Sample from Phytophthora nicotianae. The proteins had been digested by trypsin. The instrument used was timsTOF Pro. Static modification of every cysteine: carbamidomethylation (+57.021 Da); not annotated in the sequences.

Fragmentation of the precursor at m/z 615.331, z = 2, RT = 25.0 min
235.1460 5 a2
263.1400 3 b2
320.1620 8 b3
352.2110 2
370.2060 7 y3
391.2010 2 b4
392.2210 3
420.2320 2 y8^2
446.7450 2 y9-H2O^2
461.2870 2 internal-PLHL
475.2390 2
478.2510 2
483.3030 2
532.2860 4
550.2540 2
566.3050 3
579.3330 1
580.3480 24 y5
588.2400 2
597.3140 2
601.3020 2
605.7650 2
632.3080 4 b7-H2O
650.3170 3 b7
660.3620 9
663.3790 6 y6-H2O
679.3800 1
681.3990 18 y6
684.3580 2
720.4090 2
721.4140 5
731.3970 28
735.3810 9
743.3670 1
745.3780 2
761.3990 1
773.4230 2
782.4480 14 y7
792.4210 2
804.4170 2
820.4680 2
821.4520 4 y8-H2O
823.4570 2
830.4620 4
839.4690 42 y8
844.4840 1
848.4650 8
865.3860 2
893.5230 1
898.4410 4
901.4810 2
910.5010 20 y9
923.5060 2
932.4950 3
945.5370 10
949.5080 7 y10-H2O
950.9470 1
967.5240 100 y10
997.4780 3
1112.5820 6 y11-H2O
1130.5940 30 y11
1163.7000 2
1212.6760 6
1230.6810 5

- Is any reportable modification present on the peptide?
  The answer is no.

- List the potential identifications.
  VYGAGTTPLHLT
Match confidence: firm
Alternative assignments: none close

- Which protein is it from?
  Uncharacterized protein (AM587_10004340, A0A0W8CW84), residues 1483 to 1494 (shared; other genes: 4).

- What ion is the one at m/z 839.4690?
  The ion observed at m/z 839.4690 is y8. It represents the last 8 residues (GTTPLHLT), charge 1+.

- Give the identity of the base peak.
  The ion y10 gives the peak at m/z 967.5240; it corresponds to the last 10 residues (GAGTTPLHLT), charge 1+.